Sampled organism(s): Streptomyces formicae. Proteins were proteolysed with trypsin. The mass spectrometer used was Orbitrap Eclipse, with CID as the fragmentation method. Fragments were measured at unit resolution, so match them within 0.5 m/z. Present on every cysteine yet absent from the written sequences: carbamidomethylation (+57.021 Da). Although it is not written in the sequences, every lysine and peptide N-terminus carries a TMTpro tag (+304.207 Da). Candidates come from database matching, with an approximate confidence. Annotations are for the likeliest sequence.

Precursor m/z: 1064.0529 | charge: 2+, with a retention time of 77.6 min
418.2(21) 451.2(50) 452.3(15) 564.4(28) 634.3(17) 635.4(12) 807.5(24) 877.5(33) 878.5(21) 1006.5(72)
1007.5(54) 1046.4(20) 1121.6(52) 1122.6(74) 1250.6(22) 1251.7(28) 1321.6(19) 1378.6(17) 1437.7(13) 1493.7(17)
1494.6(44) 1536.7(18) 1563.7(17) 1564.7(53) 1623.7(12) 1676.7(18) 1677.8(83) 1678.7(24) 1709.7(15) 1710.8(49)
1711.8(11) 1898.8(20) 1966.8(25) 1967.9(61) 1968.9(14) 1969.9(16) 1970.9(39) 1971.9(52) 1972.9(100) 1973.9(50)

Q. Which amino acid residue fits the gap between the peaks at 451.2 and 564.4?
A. The difference is 113.2, which corresponds to leucine or isoleucine (L/I), residue mass 113.1.

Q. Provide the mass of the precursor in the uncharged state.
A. Multiplying (m/z − 1.00728) by 2 gives a neutral mass of 2126.091 Da.

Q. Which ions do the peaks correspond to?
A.
m/z 451.2: y1+
m/z 564.4: y2+
m/z 807.5: y4+
m/z 1121.6: y7+
m/z 1250.6: y8+
m/z 1493.7: y11+
m/z 1709.7: y13+
m/z 418.2: b1+
m/z 634.3: b3+
m/z 877.5: b6+
m/z 1006.5: b7+
m/z 1563.7: b12+
m/z 1676.7: b13+
m/z 1046.4: b8-NH3+ or y6-H2O+
m/z 452.3: y1+ isotope
m/z 878.5: b6+ isotope
m/z 1007.5: b7+ isotope

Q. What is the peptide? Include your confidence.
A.
1) LSEGGEEGPCGWLK, confident, 99%

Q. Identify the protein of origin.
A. 3-demethylubiquinone-9 3-methyltransferase (KY5_0286, A0A291Q1D8), residues 93 to 106.

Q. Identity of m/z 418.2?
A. The peak at m/z 418.2 comes from b1+, that is, the first residue (L), charge 1+.